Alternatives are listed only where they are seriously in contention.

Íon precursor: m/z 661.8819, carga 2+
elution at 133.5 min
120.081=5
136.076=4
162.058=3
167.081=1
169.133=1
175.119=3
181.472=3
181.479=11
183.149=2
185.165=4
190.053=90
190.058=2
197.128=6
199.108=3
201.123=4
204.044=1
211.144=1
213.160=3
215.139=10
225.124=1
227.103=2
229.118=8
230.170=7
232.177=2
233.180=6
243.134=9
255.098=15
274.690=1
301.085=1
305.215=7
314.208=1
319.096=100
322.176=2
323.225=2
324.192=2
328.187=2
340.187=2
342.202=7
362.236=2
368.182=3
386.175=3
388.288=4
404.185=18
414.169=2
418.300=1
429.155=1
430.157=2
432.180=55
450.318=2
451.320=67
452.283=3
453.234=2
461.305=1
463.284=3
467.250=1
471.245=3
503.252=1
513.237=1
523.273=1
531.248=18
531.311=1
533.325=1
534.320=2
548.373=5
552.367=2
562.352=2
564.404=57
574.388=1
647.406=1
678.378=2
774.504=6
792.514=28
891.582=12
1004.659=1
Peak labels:
451.320,y1 +K(tmtpro)
564.404,y2 +L
792.514,y4 +EV
891.582,y5 +V
1004.659,y6 +L
190.053,b1 +(ac)-M(ox)
319.096,b2 +E
432.180,b3 +L
531.248,b4 +V
774.504,y4-H2O
255.098,b2-CH4SO
301.085,b2-H2O
368.182,b3-CH4SO
414.169,b3-H2O
467.250,b4-CH4SO
513.237,b4-H2O
162.058,a1
404.185,a3
503.252,a4
185.165,int. LV-CO
201.123,int. VE-CO
213.160,int. LV
215.139,int. EL-CO
225.124,int. EL-H2O
229.118,int. VE
243.134,int. EL
324.192,int. ELV-H2O
328.187,int. VEV
342.202,int. ELV
471.245,int. ELVE
305.215,whole tag
Best match: (ac)-M(ox)ELVEVLK(tmtpro) (secure, 99%)
Molecular formula: C53[13C]7H104N10[15N]2O18S | Calculated monoisotopic mass: 1321.7488 Da | Precursor mass error: +0.4 ppm | Share of listed intensity explained: 83% | Cleavages seen: 6 of 7 | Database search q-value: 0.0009 | Protein: NADH dehydrogenase [ubiquinone] 1 alpha subcomplex subunit 12 (Ndufa12, Q7TMF3) | Protein's organism: Mus musculus | Neutral mass: 1321.749 Da | Order not shown by the fragments: E5-V6

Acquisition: Organisms in this study: Homo sapiens and Mus musculus. Experimental condition: run type: fraction series; material: hippocampus; tmt channels: wild type and Crbn knockout mice (4 each); fraction: 4. Proteins were cut into peptides with trypsin. Spectra were acquired by HCD fragmentation; the instrument was Orbitrap Eclipse.